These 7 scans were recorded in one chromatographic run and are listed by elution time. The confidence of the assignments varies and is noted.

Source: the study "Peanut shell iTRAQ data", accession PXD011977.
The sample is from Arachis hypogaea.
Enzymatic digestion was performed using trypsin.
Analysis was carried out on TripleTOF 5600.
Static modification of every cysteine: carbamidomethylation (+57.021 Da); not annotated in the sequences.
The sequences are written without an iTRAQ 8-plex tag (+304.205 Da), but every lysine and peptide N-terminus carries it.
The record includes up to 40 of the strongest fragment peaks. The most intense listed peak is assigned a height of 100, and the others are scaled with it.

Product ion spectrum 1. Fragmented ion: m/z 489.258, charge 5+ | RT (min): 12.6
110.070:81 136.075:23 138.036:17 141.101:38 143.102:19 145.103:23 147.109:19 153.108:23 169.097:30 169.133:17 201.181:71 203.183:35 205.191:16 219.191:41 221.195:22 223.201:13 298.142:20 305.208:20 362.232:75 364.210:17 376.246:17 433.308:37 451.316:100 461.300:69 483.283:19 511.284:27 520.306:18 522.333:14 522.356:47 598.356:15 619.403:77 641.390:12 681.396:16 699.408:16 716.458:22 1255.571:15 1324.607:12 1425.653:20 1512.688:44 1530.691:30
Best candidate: GVHTFEEESTSPVPPAK and a sodium ion in place of a proton (+21.982 Da), position not fixed by the fragments
Assignment confidence: very likely
Competing matches: n/a
Labelled peaks: 110.070 immonium H | 141.101 int(PA-CO) | 169.097 int(PA) | 362.232 b1 | 433.308 a2 | 451.316 y1 | 461.300 b2 | 522.356 y2 | 598.356 b3 | 619.403 y3 | 681.396 b4-H2O | 699.408 b4 | 716.458 y4 | 1255.571 b8 | 1324.607 b9-H2O | 1425.653 b10-H2O | 1512.688 b11-H2O | 1530.691 b11

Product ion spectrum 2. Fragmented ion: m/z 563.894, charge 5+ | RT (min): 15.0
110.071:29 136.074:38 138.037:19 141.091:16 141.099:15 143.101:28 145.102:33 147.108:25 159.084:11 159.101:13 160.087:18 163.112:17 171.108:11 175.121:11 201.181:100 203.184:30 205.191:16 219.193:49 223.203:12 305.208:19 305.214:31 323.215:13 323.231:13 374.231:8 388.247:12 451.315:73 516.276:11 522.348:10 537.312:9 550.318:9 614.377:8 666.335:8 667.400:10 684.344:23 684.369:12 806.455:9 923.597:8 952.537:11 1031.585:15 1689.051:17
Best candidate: TYDLNFKEENNDGSQ[+0.9840]K
Assignment confidence: long shot
Competing matches: TYDLNFKEENN[+0.9840]DGSQK (long shot); TYDLN[+0.9840]FKEENNDGSQK (long shot); TYDLNFKEEN[+0.9840]NDGSQK (long shot)
Labelled peaks for the first candidate: 136.074 immonium Y | 305.214 intact tag | 451.315 y1 | 666.335 b3-H2O | 667.400 y3 | 684.344 b3

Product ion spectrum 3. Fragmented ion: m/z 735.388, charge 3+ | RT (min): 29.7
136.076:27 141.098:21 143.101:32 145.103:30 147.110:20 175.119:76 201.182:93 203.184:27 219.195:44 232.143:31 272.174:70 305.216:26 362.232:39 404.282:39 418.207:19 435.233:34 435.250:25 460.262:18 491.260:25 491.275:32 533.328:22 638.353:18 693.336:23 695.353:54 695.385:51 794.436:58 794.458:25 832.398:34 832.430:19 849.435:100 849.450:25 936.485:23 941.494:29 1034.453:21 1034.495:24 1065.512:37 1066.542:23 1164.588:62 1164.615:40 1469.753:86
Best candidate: GEFGVFLVSN[+0.9840]GSNRPYR
Assignment confidence: near certain
Competing matches: n/a
Theoretical neutral mass: 2203.1329 Da; Source protein: NADH dehydrogenase [ubiquinone] iron-sulfur protein 2 (nad7, A0A8F2YV05); Taxon: Arachis hypogaea
Labelled peaks: 136.076 immonium Y | 175.119 y1 | 362.232 b1 | 418.207 y3-NH3 | 435.233 y3 | 491.275 b2 | 638.353 b3 | 695.353 b4 | 794.436 b5 | 832.398 y7-NH3 | 849.435 y7 | 941.494 b6 | 1034.453 y9-NH3

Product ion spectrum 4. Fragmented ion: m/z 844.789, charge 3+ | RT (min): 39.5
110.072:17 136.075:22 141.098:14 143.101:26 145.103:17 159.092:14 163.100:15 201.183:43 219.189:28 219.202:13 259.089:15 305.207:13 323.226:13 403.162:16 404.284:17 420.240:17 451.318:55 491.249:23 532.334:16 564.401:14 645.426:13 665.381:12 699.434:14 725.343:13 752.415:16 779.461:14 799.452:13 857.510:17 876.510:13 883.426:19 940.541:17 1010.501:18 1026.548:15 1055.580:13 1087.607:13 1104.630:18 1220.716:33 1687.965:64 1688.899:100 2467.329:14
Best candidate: LTDIEVELTEM[+15.9949]NAN[+0.9840]GEK picked at isotope +1
Assignment confidence: long shot
Competing matches: LTDIEVELTEM[+15.9949]NANGEK picked at isotope +2 (long shot)
Labelled peaks for the first candidate: 451.318 y1 | 752.415 y4 | 876.510 b5 | 1104.630 b7

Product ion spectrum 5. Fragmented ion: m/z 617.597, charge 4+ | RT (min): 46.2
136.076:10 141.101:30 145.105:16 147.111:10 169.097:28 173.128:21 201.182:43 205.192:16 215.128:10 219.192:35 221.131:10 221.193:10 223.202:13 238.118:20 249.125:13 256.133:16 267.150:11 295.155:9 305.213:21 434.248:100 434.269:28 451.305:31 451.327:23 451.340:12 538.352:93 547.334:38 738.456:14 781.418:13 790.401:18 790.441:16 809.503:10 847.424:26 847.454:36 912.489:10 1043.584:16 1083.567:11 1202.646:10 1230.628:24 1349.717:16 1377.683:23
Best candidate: EIAGDGLTFFIAPASISK with a sodium ion in place of a proton (+21.982 Da) (unlocalised)
Assignment confidence: very likely
Competing matches: n/a
Source protein: Agglutinin (Ahy_B09g099017, A0A444XSM6); Taxon: Arachis hypogaea
Labelled peaks: 305.213 intact tag | 434.248 b1 | 451.327 y1 | 538.352 y2 | 547.334 b2 | 738.456 y4 | 809.503 y5 | 1083.567 b8 | 1230.628 b9 | 1377.683 b10

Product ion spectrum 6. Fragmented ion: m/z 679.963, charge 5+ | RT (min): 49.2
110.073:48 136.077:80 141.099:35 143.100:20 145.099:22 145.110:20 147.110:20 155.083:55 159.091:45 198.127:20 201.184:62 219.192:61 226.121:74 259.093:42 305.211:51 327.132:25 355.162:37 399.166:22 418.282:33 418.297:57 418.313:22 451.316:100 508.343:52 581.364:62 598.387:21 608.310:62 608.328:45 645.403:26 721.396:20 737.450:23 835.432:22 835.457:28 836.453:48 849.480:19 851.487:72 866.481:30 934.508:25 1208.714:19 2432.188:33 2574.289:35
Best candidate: IYVGNLPWDVDN[+0.9840]GRLEQIFSEHGK
Assignment confidence: toss-up
Competing matches: IYVGNLPWDVDNGRLEQIFSEHGK picked at isotope +1 (long shot)
Labelled peaks for the first candidate: 110.073 immonium H | 136.077 immonium Y | 159.091 immonium W | 305.211 intact tag | 399.166 int(PWD) | 418.297 b1 | 451.316 y1 | 508.343 y2 | 581.364 b2 | 645.403 y3 | 737.450 b4 | 851.487 b5 | 2432.188 y18

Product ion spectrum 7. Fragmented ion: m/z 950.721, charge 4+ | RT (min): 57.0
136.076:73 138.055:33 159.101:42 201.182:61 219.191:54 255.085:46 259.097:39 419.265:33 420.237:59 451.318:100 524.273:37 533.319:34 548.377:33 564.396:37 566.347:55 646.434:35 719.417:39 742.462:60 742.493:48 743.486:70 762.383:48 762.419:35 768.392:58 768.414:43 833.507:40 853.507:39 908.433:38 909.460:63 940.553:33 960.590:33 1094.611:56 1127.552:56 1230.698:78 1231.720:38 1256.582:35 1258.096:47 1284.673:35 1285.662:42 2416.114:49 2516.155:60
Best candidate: N[+0.9840]IDNFFAENEMLAFSMHVVPGISYSN[+0.9840]DK
Assignment confidence: likely
Competing matches: N[+0.9840]IDNFFAENEMLAFSMHVVPGISYSNDK picked at isotope +1 (long shot)
Source protein: Catalase (Ahy_A08g037744, A0A445BRP0); Taxon: Arachis hypogaea
Labelled peaks for the first candidate: 136.076 immonium Y | 420.237 b1 | 451.318 y1 | 533.319 b2 | 566.347 y2 | 762.383 b4 | 768.414 y4 | 909.460 b5 | 1127.552 b7 | 1258.096 b19++ | 1285.662 y9 | 2416.114 b18